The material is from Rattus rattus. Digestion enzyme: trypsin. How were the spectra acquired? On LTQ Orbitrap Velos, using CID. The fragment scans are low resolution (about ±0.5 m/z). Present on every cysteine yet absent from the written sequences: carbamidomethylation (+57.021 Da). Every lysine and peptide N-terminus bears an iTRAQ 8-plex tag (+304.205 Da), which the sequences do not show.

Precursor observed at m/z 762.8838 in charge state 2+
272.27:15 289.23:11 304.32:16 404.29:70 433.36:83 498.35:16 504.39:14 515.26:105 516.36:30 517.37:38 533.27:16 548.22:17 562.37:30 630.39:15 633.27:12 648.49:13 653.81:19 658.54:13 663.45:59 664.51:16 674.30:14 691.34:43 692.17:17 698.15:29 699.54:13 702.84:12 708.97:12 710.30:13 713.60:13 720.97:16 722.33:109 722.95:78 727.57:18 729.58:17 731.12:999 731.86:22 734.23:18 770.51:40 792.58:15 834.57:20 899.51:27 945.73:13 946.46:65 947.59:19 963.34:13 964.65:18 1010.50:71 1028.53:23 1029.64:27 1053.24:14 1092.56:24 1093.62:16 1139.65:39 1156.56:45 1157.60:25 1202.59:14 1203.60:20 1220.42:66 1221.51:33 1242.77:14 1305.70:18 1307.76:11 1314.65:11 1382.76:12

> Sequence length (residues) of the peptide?
Length: 10 residues.

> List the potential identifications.
QEEGM(+15.99)DLINR
Match confidence: 99%

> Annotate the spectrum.
  515.26 y4
  433.36 b1
  1010.50 b6
  946.46 y8-NH3
  663.45 a3
  691.34 b3
  562.37 b2
  516.36 y4 isotope
  1092.56 y9
  834.57 y7
  947.59 y8-NH3 isotope
  692.17 b3 isotope
  1093.62 y9 isotope

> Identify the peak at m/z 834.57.
The peak at m/z 834.57 comes from y7, that is, the last 7 residues (GMDLINR), charge 1+.

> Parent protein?
P2R1A-PPP2R2A-interacting phosphatase regulator 1 (Pabir1, Q6AYT4, Rattus norvegicus), residues 89 to 98.